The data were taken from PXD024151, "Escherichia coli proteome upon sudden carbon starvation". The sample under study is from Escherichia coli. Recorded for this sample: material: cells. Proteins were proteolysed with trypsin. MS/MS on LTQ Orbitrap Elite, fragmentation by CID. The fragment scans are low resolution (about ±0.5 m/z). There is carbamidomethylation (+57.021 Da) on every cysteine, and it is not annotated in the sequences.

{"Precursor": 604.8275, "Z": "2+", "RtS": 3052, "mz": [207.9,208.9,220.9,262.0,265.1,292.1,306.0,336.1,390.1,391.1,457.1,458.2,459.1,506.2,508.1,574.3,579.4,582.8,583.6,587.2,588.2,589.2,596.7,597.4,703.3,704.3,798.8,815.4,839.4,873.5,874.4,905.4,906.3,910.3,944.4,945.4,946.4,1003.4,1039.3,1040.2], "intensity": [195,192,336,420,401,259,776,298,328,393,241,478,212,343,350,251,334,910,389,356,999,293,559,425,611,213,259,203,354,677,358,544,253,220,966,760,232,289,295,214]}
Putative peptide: (+26.02)-THAGIEQAISR
Probability correct: 0.75
Neutral mass: 1207.640 Da
Peak assignments:
mz,ion
944.4,y9
873.5,y8
703.3,y6
262.0,y2
265.1,b2
874.4,y8 13C
506.2,b5
336.1,b3
574.3,y5
704.3,y6 13C